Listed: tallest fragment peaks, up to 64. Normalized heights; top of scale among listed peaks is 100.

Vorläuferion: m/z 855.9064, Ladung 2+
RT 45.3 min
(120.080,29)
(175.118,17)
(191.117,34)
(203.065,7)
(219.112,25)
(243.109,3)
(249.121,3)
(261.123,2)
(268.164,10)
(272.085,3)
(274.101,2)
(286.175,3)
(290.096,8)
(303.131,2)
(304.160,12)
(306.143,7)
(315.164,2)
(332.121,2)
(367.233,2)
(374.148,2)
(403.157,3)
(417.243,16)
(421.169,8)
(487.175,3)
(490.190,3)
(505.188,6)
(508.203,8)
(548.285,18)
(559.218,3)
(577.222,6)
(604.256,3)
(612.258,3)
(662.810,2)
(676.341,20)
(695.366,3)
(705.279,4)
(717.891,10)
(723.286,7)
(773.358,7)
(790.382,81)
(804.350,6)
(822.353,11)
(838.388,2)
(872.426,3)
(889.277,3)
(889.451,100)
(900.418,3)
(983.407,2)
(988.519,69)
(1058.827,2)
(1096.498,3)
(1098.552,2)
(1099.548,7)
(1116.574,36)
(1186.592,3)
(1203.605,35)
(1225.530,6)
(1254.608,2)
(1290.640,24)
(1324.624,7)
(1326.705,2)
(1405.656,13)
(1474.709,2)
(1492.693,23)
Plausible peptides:
  AFSN(deam)SSQVVNQMLER	very high
PTMs: deamidation on N4; Precursor mass error: -3.5 ppm; Bonds covered: 13 of 14; From protein: Aldehyde dehydrogenase family 3 member B2 (ALDH3B2, P48448); Location: 285-299; Measured neutral mass: 1709.798 Da; Order not shown by the fragments: A1-F2
Peaks accounted for: 889.451 -> y7, 790.382 -> y6, 988.519 -> y8, 1116.574 -> y9, 1203.605 -> y10, 191.117 -> a2, 120.080 -> immonium F, 219.112 -> b2, 1290.640 -> y11, 1492.693 -> y13, 676.341 -> y5, 548.285 -> y4, 175.118 -> y1, 417.243 -> y3, 1405.656 -> y12, 304.160 -> y2, 822.353 -> b8, 290.096 -> SN(deam)S internal, 508.203 -> b5, 421.169 -> b4, 306.143 -> b3, 1099.548 -> y9-NH3, 203.065 -> SN(deam) internal, 773.358 -> y6-NH3, 723.286 -> b7, 804.350 -> b8-H2O, 577.222 -> b6-H2O, 705.279 -> b7-H2O, 1186.592 -> y10-NH3, 272.085 -> SN(deam)S-H2O internal, 243.109 -> NQ internal, 872.426 -> y7-NH3, 490.190 -> b5-H2O, 403.157 -> b4-H2O, 374.148 -> NQM internal, 315.164 -> SQV internal

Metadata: The sample is from Homo sapiens. How were the ions fragmented? By HCD.